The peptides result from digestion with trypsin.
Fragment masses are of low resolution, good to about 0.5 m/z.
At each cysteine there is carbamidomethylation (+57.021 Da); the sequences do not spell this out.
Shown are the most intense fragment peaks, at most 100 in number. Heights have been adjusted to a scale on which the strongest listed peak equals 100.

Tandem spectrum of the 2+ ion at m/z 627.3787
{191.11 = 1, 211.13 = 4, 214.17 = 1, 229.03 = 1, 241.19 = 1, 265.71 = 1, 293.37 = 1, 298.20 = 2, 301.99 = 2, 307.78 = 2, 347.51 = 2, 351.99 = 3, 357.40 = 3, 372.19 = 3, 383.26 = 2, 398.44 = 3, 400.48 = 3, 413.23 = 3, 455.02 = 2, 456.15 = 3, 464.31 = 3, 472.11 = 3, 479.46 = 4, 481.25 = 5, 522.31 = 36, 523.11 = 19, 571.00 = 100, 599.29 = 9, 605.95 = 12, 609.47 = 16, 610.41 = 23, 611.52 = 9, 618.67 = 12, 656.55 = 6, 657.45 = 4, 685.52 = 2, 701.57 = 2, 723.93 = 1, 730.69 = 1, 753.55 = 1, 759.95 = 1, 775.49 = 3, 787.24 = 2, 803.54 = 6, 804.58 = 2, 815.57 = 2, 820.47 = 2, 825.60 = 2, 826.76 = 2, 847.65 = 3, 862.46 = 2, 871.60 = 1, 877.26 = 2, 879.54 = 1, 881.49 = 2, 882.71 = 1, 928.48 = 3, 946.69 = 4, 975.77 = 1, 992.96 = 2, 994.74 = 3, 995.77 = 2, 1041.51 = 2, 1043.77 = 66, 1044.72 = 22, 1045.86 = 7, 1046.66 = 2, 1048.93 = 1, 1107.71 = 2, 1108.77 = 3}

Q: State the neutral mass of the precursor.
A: It comes to 1252.743 Da, via (m/z − 1.00728) × 2.

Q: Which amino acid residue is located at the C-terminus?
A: K, that is, lysine.

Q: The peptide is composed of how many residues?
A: A total of 11 residues.

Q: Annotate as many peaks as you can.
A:
656.55,y6+
803.54,y7+ +F
946.69,y8+ +E(+14.02)
1043.77,y9+ +P
522.31,y9++
571.00,y10++ +P
211.13,b2+ +LP
685.52,b6+
994.74,b9+ +PVI
618.67,precursor-H2O++
804.58,y7+ iso1
995.77,b9+ iso1
1044.72,y9+ iso1

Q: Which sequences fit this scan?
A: LPPE(+14.02)FSPVIIK (90%)

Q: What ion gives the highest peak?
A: m/z 571.00 is labelled y10++, which refers to the last 10 residues (PPEFSPVIIK), charge 2+.

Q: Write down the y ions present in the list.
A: y6, y7, y8, y9 and y10.